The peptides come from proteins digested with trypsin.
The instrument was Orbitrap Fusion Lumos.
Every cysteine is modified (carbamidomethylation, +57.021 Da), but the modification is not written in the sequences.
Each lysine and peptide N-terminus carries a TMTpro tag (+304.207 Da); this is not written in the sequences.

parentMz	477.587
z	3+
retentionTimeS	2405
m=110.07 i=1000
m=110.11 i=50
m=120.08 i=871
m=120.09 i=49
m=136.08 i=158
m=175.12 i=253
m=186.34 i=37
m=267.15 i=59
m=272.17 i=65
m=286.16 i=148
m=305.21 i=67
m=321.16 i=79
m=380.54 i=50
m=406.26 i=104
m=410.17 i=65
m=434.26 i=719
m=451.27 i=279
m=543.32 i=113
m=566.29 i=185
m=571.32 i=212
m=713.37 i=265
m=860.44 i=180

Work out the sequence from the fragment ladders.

The neutral mass of the precursor (m/z 477.587, 3+) is 1429.739 Da.

y series | from C-terminus | start H2O + H+ (19.018):
y1 175.12: +156.10 = R
y3 451.27: +276.15 = possibly L/I + Y
y4 566.29: +115.02 = D
y5 713.37: +147.08 = F
y6 860.44: +147.07 = F
Remaining mass between the last y ion and MH+: 570.31 = possibly E + H, after taking off the terminal +304.21

The b series goes from the N-terminus, and its starting value is a proton (1.007):
b1 434.26: +433.25 = E with the terminal +304.21
b2 571.32: +137.06 = H

Result: EHFFD[gap 276.15]R, incomplete where a mass is shown.

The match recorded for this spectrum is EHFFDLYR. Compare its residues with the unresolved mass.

276.15: LY, 276.147 by calculation
Its calculated mass is 1429.731 Da, and the precursor gives 1429.739.

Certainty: 99%
Interpreted peaks: 110.07 imm H | 120.08 imm F | 136.08 imm Y | 175.12 y1+ | 286.16 b2++ | 305.21 cleaved tag | 321.16 y2-NH3+ | 406.26 a1+ | 410.17 internal-FFD | 434.26 b1+ | 451.27 y3+ | 543.32 a2+ | 566.29 y4+ | 571.32 b2+ | 713.37 y5+ | 860.44 y6+